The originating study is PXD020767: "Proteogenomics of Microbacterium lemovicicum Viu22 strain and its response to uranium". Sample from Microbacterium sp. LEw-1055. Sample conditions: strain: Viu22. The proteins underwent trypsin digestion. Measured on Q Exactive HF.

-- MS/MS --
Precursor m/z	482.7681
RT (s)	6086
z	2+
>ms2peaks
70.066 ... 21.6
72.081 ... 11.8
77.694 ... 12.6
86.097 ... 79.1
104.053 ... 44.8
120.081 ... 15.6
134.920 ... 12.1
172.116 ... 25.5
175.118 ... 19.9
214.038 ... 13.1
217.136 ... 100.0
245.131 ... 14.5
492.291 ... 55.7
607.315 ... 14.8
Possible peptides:
#1 MLLDGLFR | confident
Modified residues: none | Calculated mass: 963.5212 Da | Mass error: +0.5 ppm | Share of listed intensity explained: 78% | Bonds covered: 4 of 7 | Order not shown by the fragments: M1-L2, G5-F7
Assigned peaks: imm L/I 86.097, imm M 104.053, imm F 120.081, y1 175.118, a2 217.136, b2 245.131, y4 492.291, y5 607.315